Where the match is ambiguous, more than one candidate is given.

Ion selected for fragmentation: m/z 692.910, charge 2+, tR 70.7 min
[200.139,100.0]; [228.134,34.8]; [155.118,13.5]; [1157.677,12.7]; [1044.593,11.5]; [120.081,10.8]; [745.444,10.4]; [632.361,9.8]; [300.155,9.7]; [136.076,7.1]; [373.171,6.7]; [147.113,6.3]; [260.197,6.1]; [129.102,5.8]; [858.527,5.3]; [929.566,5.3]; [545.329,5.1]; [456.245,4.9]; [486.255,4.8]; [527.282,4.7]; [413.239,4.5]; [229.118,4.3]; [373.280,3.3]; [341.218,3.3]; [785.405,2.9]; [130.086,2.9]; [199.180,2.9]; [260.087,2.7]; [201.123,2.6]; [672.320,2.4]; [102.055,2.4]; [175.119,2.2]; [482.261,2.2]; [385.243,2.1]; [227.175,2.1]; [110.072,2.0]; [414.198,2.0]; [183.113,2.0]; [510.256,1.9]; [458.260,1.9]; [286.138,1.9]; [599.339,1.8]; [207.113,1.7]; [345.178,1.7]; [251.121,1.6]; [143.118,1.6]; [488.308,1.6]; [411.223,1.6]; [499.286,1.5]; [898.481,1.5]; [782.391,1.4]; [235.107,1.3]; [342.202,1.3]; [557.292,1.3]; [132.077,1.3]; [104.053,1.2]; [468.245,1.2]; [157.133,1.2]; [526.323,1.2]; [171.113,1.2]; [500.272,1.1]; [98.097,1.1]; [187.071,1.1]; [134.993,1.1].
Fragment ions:
y1 +K: 147.11
y2 +L: 260.20
y3 +I: 373.28
y4 +D: 488.31
y5 +G: 545.33
y6 +S: 632.36
y7 +L: 745.44
y8 +I: 858.53
y9 +A: 929.57
y10 +D: 1044.59
y11 +I: 1157.68
b2 +[Carbamidomethyl]-GI: 228.13
b3 +I: 341.22
b4 +D: 456.25
b5 +A: 527.28
y1-H2O: 129.10
y1-NH3: 130.09
a2: 200.14
a5: 499.29
internal-LS-H2O: 183.11
internal-DA: 187.07
internal-II-CO: 199.18
internal-LS: 201.12
internal-II: 227.18
internal-ID: 229.12
internal-SGD: 260.09
internal-GDI: 286.14
internal-IDA: 300.16
internal-IID: 342.20
internal-LSGD: 373.17
internal-AILS: 385.24
internal-IIDA: 413.24
ID: [Carbamidomethyl]-GIIDAILSGDILK
Match confidence: moderate

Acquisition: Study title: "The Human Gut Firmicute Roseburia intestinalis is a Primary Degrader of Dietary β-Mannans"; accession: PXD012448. The sample analysed here came from Roseburia intestinalis L1-82. Conditions of this sample: strain: L1-82; genome: PRJNA30005; medium: YCFA with 0.5% glucose; time: mid-exponential phase. Cleaved with trypsin. Recorded with HCD fragmentation (instrument: Q Exactive).